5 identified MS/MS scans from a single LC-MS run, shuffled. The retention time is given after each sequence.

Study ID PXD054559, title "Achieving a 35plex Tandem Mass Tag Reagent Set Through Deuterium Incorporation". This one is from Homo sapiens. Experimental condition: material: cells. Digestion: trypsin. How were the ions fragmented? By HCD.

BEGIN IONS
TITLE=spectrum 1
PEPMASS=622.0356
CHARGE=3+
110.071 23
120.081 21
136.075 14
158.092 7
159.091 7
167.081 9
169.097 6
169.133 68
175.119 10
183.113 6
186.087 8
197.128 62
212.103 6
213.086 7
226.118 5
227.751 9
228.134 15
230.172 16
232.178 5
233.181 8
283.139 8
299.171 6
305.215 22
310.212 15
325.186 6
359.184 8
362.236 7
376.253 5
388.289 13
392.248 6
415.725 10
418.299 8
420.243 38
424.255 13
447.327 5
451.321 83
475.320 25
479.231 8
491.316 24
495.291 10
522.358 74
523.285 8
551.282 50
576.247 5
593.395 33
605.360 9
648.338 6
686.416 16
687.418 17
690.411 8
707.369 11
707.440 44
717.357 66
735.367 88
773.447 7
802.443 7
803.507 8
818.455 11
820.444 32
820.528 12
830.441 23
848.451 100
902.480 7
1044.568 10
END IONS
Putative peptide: [TMTpro]-DMPSIPVLNAAK[TMTpro]
How sure: very strong, 99%
Labelled peaks: {"451.32": "y1+ +K[TMTpro]", "522.36": "y2+ +A", "593.40": "y3+ +A", "707.44": "y4+ +N", "820.53": "y5+ +L", "420.24": "b1+ +[TMTpro]-D", "551.28": "b2+ +M", "648.34": "b3+ +P", "735.37": "b4+ +S", "848.45": "b5+ +I", "1044.57": "b7+ +PV", "690.41": "y4-NH3+", "717.36": "b4-H2O+", "830.44": "b5-H2O+", "392.25": "a1+", "523.29": "a2+", "707.37": "a4+", "158.09": "int NA-CO", "169.13": "int PV-CO", "186.09": "int NA", "197.13": "int PV", "228.13": "int LN", "299.17": "int LNA", "310.21": "int IPV", "424.26": "int PVLN", "495.29": "int PVLNA", "305.22": "intact tag"}
tR = 77.3 min

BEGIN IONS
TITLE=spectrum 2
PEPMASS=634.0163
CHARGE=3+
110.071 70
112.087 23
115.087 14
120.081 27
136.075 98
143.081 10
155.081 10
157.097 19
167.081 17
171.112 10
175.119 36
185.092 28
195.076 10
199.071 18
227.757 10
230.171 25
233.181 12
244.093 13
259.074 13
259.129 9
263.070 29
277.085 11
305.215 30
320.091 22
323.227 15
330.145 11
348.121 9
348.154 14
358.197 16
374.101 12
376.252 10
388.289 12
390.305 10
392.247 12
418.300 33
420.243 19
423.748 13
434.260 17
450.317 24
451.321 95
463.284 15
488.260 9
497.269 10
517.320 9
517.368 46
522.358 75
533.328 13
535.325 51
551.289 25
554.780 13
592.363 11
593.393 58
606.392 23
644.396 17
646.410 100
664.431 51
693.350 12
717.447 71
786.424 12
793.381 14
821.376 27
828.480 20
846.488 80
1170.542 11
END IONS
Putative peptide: [TMTpro]-LVEAEM[Oxidation]DGAAAAK[TMTpro]
How sure: very strong, 99%
Labelled peaks: {"451.32": "y1+ +K[TMTpro]", "522.36": "y2+ +A", "593.39": "y3+ +A", "664.43": "y4+ +A", "418.30": "b1+ +[TMTpro]-L", "517.37": "b2+ +V", "646.41": "b3+ +E", "717.45": "b4+ +A", "846.49": "b5+ +E", "828.48": "b5-H2O+", "390.31": "a1+", "244.09": "int DGA", "320.09": "int M[Oxidation]DG", "348.12": "int AEM[Oxidation]", "305.22": "intact tag"}
tR = 41.3 min

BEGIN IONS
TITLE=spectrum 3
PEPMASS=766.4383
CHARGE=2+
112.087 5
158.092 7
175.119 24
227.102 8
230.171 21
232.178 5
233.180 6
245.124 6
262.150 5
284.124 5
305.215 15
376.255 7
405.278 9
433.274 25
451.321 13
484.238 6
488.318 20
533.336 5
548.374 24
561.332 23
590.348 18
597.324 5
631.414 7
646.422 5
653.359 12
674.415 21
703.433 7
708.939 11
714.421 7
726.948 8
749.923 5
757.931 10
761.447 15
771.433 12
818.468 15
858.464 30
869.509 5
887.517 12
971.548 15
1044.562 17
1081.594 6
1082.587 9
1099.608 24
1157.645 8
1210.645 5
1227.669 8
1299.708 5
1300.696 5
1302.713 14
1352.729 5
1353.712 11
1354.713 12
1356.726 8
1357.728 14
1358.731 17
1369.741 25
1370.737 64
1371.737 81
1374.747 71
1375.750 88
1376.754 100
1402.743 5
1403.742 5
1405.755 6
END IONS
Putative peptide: [TMTpro]-QQISGPELLSR
How sure: very strong, 99%
Labelled peaks: {"175.12": "y1+ +R", "262.15": "y2+ +S", "488.32": "y4+ +LL", "771.43": "y7+ +GPE", "858.46": "y8+ +S", "971.55": "y9+ +I", "1099.61": "y10+ +Q", "433.27": "b1+ +[TMTpro]-Q", "561.33": "b2+ +Q", "674.42": "b3+ +I", "761.45": "b4+ +S", "818.47": "b5+ +G", "1044.56": "b7+ +PE", "1157.65": "b8+ +L", "158.09": "y1-NH3+", "245.12": "y2-NH3+", "1081.59": "y10-H2O+", "1082.59": "y10-NH3+", "405.28": "a1+", "533.34": "a2+", "646.42": "a3+", "757.93": "p-NH3++", "284.12": "int GPE", "112.09": "imm(R-NH3)", "305.22": "intact tag"}
tR = 42.4 min

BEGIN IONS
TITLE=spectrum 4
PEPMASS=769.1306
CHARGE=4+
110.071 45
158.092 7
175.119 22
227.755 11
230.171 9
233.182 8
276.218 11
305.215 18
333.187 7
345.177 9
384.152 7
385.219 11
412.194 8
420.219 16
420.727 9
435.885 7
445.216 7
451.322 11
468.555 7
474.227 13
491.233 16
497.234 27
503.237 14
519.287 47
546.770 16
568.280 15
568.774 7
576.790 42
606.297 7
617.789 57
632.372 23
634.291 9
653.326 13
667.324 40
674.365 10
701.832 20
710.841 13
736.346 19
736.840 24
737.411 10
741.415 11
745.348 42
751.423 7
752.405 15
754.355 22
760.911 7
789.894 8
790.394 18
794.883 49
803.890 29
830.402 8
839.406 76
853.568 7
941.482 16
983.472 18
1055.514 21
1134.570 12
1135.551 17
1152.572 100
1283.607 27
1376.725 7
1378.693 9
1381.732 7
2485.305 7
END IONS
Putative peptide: [TMTpro]-TMHGHDHNVSSVAIMPNGDHIVSASR
How sure: very strong, 99%
Labelled peaks: {"175.12": "y1+ +R", "333.19": "y3+ +AS", "420.22": "y4+ +S", "519.29": "y5+ +V", "632.37": "y6+ +I", "385.22": "y7++ +H", "941.48": "y9+ +GD", "1055.51": "y10+ +N", "1152.57": "y11+ +P", "576.79": "y11++", "1283.61": "y12+ +M", "674.37": "b3+ +[TMTpro]-TMH", "983.47": "b6+ +GHD", "617.79": "b8++ +HN", "412.19": "b8+++", "667.32": "b9++ +V", "445.22": "b9+++", "710.84": "b10++ +S", "474.23": "b10+++", "754.36": "b11++ +S", "503.24": "b11+++", "803.89": "b12++ +V", "839.41": "b13++ +A", "158.09": "y1-NH3+", "751.42": "y7-H2O+", "752.41": "y7-NH3+", "1134.57": "y11-H2O+", "1135.55": "y11-NH3+", "568.28": "y11-NH3++", "1378.69": "y13-H2O+", "701.83": "b10-H2O++", "745.35": "b11-H2O++", "794.88": "b12-H2O++", "830.40": "b13-H2O++", "345.18": "int SSVA", "384.15": "int PNGD", "634.29": "int PNGDHI", "110.07": "imm(H)", "305.22": "intact tag"}
tR = 28.4 min

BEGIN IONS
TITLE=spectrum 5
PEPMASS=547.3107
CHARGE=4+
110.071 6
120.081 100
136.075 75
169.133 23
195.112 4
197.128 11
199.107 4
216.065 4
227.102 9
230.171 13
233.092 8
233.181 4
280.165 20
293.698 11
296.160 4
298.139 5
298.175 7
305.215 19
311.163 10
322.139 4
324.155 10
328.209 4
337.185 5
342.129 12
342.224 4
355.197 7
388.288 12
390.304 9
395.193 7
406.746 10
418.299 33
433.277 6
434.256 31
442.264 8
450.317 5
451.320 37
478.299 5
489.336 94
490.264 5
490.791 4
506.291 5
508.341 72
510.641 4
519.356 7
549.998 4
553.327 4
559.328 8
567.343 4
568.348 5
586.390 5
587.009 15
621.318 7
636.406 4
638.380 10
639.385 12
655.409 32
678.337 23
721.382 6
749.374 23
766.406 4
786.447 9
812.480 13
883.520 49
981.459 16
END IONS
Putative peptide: [TMTpro]-IAPPEAPVTGYMFGK[TMTpro]
How sure: very strong, 99%
Labelled peaks: {"451.32": "y1+ +K[TMTpro]", "508.34": "y2+ +G", "655.41": "y3+ +F", "328.21": "y3++", "786.45": "y4+ +M", "418.30": "b1+ +[TMTpro]-I", "489.34": "b2+ +A", "586.39": "b3+ +P", "812.48": "b5+ +PE", "883.52": "b6+ +A", "638.38": "y3-NH3+", "390.30": "a1+", "169.13": "int PV-CO", "195.11": "int PP", "197.13": "int PV", "199.11": "int PE-CO", "227.10": "int PE", "280.17": "int PVT-H2O", "298.14": "int PEA", "298.18": "int PVT", "322.14": "int TGY", "324.16": "int PPE", "355.20": "int PVTG", "395.19": "int APPE", "120.08": "imm(F)", "136.08": "imm(Y)", "305.22": "intact tag"}
tR = 84.3 min